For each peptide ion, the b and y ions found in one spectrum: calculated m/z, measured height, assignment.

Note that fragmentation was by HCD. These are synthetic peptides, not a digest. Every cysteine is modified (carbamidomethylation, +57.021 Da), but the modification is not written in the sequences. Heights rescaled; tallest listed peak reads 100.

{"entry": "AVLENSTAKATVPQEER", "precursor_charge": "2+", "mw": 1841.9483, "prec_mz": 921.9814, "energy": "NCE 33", "Mz": [171.113, 175.119, 284.197, 304.162, 413.239, 527.282, 614.314, 615.328, 658.315, 658.844, 715.362, 715.865, 757.384, 780.387, 786.399, 836.929, 858.432, 886.463, 914.494, 929.469, 985.531, 1057.564, 1086.579, 1128.601, 1185.647, 1229.648, 1316.680, 1430.723, 1559.766], "rel": [18, 12, 15, 17, 8, 5, 5, 2, 100, 5, 2, 18, 20, 18, 5, 29, 40, 2, 3, 72, 11, 43, 6, 32, 11, 22, 20, 14, 6], "ann": ["b2", "y1", "b3", "y2", "b4", "b5", "b6", "y11²⁺", "y5", "y12²⁺", "b7", "y13²⁺", "y6", "y14²⁺", "b8", "y15²⁺", "y7", "y16²⁺", "b9", "y8", "b10", "y9", "b11", "y10", "b12", "y11", "y12", "y13", "y14"]}

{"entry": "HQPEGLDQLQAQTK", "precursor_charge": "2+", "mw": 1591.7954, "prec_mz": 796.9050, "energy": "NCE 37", "Mz": [147.113, 248.160, 266.125, 376.219, 447.256, 575.315, 688.399, 777.353, 816.457, 905.411, 931.484, 1101.590, 1146.554, 1217.591, 1327.685], "rel": [6, 20, 100, 4, 17, 16, 10, 5, 13, 10, 9, 9, 4, 4, 42], "ann": ["y1", "y2", "b2", "y3", "y4", "y5", "y6", "b7", "y7", "b8", "y8", "y10", "b10", "b11", "y12"]}

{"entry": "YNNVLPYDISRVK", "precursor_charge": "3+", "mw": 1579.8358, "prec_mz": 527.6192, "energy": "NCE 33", "Mz": [147.113, 278.114, 301.703, 392.156, 402.282, 440.748, 489.274, 491.225, 545.816, 602.398, 604.309, 652.372, 709.394, 717.425, 880.489, 977.541, 1090.625], "rel": [4, 29, 6, 13, 1, 5, 77, 9, 33, 22, 6, 5, 5, 42, 28, 100, 18], "ann": ["y1", "b2", "y5²⁺", "b3", "y3", "y7²⁺", "y8²⁺", "b4", "y9²⁺", "y5", "b5", "y11²⁺", "y12²⁺", "y6", "y7", "y8", "y9"]}

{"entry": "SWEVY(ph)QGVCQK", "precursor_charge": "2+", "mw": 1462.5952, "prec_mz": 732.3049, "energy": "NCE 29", "Mz": [147.113, 274.119, 275.171, 403.161, 435.202, 481.694, 502.230, 531.228, 534.270, 591.292, 595.749, 688.789, 719.350, 745.259, 930.339, 962.380, 1029.408, 1061.449, 1190.491], "rel": [5, 100, 7, 53, 45, 3, 9, 4, 8, 46, 2, 3, 25, 3, 2, 87, 1, 70, 37], "ann": ["y1", "b2", "y2", "b3", "y3", "y7²⁺", "b4", "y8²⁺", "y4", "y5", "y9²⁺", "y10²⁺", "y6", "b5", "b7", "y7", "b8", "y8", "y9"]}

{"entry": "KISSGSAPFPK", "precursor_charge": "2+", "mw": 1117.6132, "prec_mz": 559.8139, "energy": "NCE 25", "Mz": [242.186, 244.166, 488.287, 560.304, 790.409, 875.462, 877.441, 990.525], "rel": [3, 7, 1, 100, 1, 3, 10, 4], "ann": ["b2", "y2", "y4", "b6", "y8", "b9", "y9", "y10"]}